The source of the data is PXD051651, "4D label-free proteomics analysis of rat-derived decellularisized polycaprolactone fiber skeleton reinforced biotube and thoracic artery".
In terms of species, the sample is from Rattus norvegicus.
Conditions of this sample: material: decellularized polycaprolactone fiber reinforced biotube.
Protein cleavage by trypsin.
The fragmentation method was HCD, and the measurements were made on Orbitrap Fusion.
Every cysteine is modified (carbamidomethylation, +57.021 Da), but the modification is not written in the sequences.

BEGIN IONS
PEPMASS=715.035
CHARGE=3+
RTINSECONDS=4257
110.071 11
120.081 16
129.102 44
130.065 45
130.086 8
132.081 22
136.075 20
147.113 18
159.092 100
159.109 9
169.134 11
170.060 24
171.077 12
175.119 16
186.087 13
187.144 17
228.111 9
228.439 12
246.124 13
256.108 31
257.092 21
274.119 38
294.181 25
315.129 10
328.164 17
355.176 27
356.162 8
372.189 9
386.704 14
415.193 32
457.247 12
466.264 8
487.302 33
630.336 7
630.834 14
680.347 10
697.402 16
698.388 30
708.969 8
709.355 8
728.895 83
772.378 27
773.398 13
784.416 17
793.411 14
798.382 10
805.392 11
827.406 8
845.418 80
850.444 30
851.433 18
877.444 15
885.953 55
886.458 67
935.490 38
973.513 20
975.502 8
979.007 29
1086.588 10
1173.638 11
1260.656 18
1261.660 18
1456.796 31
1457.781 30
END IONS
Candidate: WSVANEPVSSLKPAGYYFK 0.99
Elemental formula: C102H147N23O28 | Theoretical neutral mass: 2142.0786 Da | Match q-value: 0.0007 | Protein: Beta-glucuronidase (Gusb, P06760) | Protein positions: 442-460 | Protein's organism: Rattus norvegicus | Termini: one end was not made by the enzyme | Order taken from the database: P7-V8, P13-Y16
Peak assignments:
- 147.113: y1
- 294.181: y2
- 457.247: y3
- 845.418: y7
- 973.513: y8
- 1086.588: y9
- 1173.638: y10
- 1260.656: y11
- 630.834: y11(2+)
- 1456.796: y13
- 728.895: y13(2+)
- 793.411: y14(2+)
- 850.444: y15(2+)
- 885.953: y16(2+)
- 935.490: y17(2+)
- 979.007: y18(2+)
- 274.119: b2
- 129.102: y1-H2O
- 130.086: y1-NH3
- 784.416: y14-H2O(2+)
- 877.444: y16-NH3(2+)
- 256.108: b2-H2O
- 355.176: b3-H2O
- 246.124: a2
- 709.355: prec-NH3(3+)
- 186.087: int AN
- 315.129: int ANE
- 372.189: int SVAN
- 120.081: imm. F
- 136.075: imm. Y
- 159.092: imm. W
- 886.458: y16(2+) isotope
- 1261.660: y11 isotope